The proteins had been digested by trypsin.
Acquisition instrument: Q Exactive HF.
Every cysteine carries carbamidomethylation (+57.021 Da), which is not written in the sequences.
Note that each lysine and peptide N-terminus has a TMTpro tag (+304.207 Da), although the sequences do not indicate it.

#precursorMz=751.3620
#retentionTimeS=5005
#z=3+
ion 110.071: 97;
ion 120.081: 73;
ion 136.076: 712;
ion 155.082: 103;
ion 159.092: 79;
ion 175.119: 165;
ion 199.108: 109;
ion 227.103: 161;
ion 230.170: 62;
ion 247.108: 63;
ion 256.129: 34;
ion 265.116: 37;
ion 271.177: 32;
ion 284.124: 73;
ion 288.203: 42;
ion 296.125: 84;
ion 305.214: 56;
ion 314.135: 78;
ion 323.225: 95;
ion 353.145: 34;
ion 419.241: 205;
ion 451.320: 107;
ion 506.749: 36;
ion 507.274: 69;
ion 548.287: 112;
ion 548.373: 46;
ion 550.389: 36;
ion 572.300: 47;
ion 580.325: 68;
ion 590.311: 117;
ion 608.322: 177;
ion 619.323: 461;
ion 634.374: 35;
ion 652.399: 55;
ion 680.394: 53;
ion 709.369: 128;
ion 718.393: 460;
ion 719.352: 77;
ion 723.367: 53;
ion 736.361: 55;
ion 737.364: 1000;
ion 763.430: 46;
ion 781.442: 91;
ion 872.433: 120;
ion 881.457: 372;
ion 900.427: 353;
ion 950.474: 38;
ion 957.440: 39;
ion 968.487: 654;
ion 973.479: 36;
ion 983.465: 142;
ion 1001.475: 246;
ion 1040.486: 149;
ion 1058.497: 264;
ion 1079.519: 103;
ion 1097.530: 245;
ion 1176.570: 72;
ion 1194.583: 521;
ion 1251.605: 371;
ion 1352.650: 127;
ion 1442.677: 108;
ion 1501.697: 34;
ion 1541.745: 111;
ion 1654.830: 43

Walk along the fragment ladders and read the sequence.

For precursor m/z 751.3620 and charge 3+: neutral mass 2251.064 Da.

For the y series, read from the C-terminus and start from water plus a proton (19.018):
y1 175.119: +156.101 = R
y2 288.203: +113.084 = L/I
y3 419.241: +131.038 = M
y4 548.287: +129.046 = E
y5 619.323: +71.036 = A
y6 718.393: +99.070 = V
y7 881.457: +163.064 = Y
y8 968.487: +87.030 = S
y9 1097.530: +129.043 = E
y10 1194.583: +97.053 = P
y11 1251.605: +57.022 = G
y12 1352.650: +101.045 = T
End of the y ladder to MH+: 899.42 = a stretch of undetermined residues

b series from the N-terminal end, starting value H+ (1.007):
b2 507.274: +506.267 = a gap, perhaps A + M, or D + S, after taking off the terminal +304.21
b3 608.322: +101.048 = T
b4 737.364: +129.042 = E
b5 900.427: +163.063 = Y
b6 1001.475: +101.048 = T
b7 1058.497: +57.022 = G

Together the steps give [506.267]TEYTGPESYVAEMLR, with each open stretch written as its mass. L stands for leucine or isoleucine, which have the same mass.

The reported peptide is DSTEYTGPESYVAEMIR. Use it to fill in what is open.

(+304.21)-DS weighs 506.266, for the gap of 506.267.
The whole peptide comes to 2251.064 Da, against 2251.064 measured.

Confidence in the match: 99%
Matched peaks: 136.076: immonium Y, 155.082: internal GP, 175.119: y1, 199.108: internal PE-CO, 227.103: internal PE, 256.129: internal TGP, 271.177: y2-NH3, 284.124: internal GPE, 288.203: y2, 296.125: internal PES-H2O, 305.214: intact tag, 314.135: internal PES, 419.241: y3, 507.274: b2, 548.287: y4, 580.325: a3, 590.311: b3-H2O, 608.322: b3, 619.323: y5, 709.369: a4, 718.393: y6, 719.352: b4-H2O, 737.364: b4, 872.433: a5, 881.457: y7, 900.427: b5, 950.474: y8-H2O, 968.487: y8, 973.479: a6, 983.465: b6-H2O, 1001.475: b6, 1040.486: b7-H2O, 1058.497: b7, 1079.519: y9-H2O, 1097.530: y9, 1176.570: y10-H2O, 1194.583: y10, 1251.605: y11, 1352.650: y12